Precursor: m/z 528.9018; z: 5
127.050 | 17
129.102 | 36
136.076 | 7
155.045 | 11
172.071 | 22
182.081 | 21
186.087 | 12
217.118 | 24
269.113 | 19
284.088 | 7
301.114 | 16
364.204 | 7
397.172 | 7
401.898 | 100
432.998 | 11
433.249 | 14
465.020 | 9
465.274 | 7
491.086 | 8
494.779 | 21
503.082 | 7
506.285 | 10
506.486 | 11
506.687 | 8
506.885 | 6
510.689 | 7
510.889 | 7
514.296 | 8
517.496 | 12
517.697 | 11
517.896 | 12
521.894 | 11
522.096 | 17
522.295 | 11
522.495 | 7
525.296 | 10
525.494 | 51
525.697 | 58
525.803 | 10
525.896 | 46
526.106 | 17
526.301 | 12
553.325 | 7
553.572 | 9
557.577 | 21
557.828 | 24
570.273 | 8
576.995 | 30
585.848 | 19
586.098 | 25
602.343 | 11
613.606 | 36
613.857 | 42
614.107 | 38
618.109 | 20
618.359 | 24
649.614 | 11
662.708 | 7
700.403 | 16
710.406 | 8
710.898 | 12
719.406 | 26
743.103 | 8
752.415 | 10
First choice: GNEIKLEKPKGKDSKKERDARTL - strong, 90%
Modifications: none
Calculated mass: 2639.4719 Da
Error: +0.3 ppm
Matched intensity: 46%
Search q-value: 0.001
Source protein: Nucleolin (NCL, P19338)
Organism: Homo sapiens
Precursor neutral mass: 2639.473 Da
Order not fixed by the main ion series: E7-K8, P9-K10, G11-D13, S14-K15, K16-L23
Matched peaks: 494.779 y8²⁺ | 602.343 y10²⁺ | 401.898 y10³⁺ | 752.415 y13²⁺ | 576.995 y15³⁺ | 662.708 y17³⁺ | 700.403 y18³⁺ | 743.103 y19³⁺ | 517.496 y22⁵⁺ | 172.071 b2 | 301.114 b3 | 719.406 b13²⁺ | 155.045 b2-NH3 | 284.088 b3-NH3 | 397.172 b4-NH3 | 710.406 b13-H2O²⁺ | 710.898 b13-NH3²⁺ | 525.296 precursor-H2O⁵⁺ | 525.494 precursor-NH3⁵⁺ | 526.301 internal-PKGKD | 517.697 y22⁵⁺ 13C | 517.896 y22⁵⁺ 13C2 | 525.697 precursor-NH3⁵⁺ 13C | 525.896 precursor-NH3⁵⁺ 13C2

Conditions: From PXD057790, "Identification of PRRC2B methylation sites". The sample originates from Homo sapiens. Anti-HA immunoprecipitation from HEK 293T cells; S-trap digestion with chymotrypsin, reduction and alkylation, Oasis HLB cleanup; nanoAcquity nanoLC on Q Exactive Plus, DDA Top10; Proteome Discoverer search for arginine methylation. The digest was prepared with chymotrypsin. Fragmentation was done with HCD.